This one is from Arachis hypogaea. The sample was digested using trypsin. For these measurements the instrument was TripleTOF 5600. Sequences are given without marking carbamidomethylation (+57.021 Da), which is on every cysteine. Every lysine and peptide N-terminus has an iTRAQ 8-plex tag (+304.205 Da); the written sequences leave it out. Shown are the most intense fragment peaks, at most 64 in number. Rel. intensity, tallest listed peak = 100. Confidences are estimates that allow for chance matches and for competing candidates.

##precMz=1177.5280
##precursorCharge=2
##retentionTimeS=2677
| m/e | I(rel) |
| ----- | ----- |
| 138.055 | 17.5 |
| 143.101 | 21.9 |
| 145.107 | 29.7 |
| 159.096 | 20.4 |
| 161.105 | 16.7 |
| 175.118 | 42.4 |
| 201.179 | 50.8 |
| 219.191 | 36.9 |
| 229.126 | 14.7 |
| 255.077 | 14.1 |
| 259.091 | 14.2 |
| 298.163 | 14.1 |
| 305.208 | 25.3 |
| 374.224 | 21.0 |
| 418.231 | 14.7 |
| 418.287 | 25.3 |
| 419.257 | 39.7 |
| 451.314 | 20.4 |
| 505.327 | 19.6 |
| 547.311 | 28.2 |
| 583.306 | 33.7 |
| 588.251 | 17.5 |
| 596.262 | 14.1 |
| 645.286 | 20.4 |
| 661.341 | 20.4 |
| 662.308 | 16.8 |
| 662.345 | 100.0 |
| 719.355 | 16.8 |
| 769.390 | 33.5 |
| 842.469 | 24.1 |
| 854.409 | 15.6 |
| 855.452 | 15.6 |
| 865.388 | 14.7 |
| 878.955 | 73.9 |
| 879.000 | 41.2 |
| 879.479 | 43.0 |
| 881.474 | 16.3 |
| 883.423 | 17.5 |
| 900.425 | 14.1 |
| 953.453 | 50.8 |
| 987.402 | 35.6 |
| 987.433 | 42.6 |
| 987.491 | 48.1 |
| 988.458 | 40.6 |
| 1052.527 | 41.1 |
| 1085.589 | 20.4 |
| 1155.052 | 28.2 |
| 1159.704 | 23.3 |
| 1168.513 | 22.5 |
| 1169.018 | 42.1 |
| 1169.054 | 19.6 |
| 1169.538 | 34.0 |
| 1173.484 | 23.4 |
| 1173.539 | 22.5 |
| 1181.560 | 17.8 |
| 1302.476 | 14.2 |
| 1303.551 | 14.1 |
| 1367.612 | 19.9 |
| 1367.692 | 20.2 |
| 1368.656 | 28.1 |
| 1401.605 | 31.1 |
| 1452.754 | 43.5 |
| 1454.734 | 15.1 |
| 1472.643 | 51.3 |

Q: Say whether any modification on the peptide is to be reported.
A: Modifications to report: none.

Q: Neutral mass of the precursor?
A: First m/z − 1.00728, then × 2: 2353.041 Da.

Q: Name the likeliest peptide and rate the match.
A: NQDGYAVEADSMWFFNR
Estimated confidence: confident

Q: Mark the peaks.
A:
| m/z | ion |
|---|---|
| 662.345 | b3 |
| 1472.643 | y12 |
| 953.453 | b6 |
| 987.433 | y7 |
| 175.118 | y1 |
| 1169.018 | precursor-NH3^2+ |
| 1052.527 | b7 |
| 419.257 | b1 |
| 583.306 | y4 |
| 769.390 | y5 |
| 1401.605 | y11 |
| 547.311 | b2 |
| 305.208 | whole tag |
| 1173.484 | y9 |
| 1168.513 | precursor-H2O^2+ |
| 1367.612 | b10 |
| 1181.560 | b8 |
| 719.355 | b4 |
| 865.388 | b5-NH3 |
| 900.425 | y6 |

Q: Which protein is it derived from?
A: Purple acid phosphatase (Ahy_B03g067423, A0A445A6R5), residues 907 to 923 (not unique: other genes encoding it, 2).

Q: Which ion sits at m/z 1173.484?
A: The ion y9 accounts for m/z 1173.484: the last 9 residues (ADSMWFFNR), charge 1+.

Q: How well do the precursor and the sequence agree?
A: The calculated value is m/z 1177.5443, and the resulting error is -13.8 ppm.